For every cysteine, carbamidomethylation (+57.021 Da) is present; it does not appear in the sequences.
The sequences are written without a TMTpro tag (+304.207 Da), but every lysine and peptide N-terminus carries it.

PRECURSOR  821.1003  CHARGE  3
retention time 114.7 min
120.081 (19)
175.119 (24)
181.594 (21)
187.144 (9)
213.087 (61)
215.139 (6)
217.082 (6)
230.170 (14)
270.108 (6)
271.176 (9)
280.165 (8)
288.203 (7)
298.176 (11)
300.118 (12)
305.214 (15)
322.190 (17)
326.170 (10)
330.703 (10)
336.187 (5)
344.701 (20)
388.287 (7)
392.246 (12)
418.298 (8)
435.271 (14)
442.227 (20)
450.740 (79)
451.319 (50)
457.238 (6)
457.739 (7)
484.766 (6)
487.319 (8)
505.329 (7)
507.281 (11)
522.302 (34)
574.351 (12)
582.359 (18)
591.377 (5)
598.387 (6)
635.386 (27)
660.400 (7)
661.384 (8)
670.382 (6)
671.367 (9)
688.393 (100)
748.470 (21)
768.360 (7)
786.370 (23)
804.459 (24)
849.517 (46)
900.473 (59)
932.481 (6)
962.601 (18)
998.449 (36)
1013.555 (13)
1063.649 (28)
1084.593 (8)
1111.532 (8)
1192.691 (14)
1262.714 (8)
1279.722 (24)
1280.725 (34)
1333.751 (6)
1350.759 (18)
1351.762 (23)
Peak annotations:
* 175.119 = y_1
* 288.203 = y_2
* 435.271 = y_3
* 522.302 = y_4
* 635.386 = y_5
* 748.470 = y_6
* 849.517 = y_7
* 962.601 = y_8
* 1063.649 = y_9
* 1192.691 = y_10
* 1279.722 = y_11
* 1350.759 = y_12
* 392.246 = b_1
* 505.329 = b_2
* 786.370 = b_4
* 998.449 = b_6
* 1111.532 = b_7
* 271.176 = y_2-NH3
* 487.319 = b_2-H2O
* 574.351 = b_3-H3PO4
* 688.393 = b_4-H3PO4
* 768.360 = b_4-H2O
* 900.473 = b_6-H3PO4
* 1013.555 = b_7-H3PO4
* 1084.593 = b_8-H3PO4
* 187.144 = TL-CO internal
* 213.087 = PD internal
* 215.139 = TL internal
* 217.082 = SE internal
* 326.170 = PDI internal
* 120.081 = Imm-F
* 305.214 = cleaved tag
* 1280.725 = y_11 13C
* 1351.762 = y_12 13C
Top candidate: SLS(+79.97)NPDIASETLTLLSFLR
Assignment confidence: 98%
PTMs: phosphorylation on S3
Elemental formula: C100[13C]7H179N24[15N]2O37P
Calculated mass: 2460.2838 Da
Explained intensity: 64%
Bonds covered: 16 of 18
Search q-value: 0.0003
Protein: Rho guanine nucleotide exchange factor 17 (Arhgef17, Q80U35)
Protein positions: 456-474
Measured neutral mass: 2460.279 Da
Residues whose order the peaks leave open: S3-N4, P5-D6

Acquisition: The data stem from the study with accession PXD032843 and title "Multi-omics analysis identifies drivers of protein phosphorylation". Source organism: Mus musculus. Sample conditions: strain: Collaborative Cross strains (mixed in multiplex); material: heart; treatment: fasted 6 hours; extract: Fe-NTA phosphopeptide enrichment; multiplexed samples: male and female mice of 58 Collaborative Cross strains plus pooled reference. Digested with trypsin. Which fragmentation method? HCD.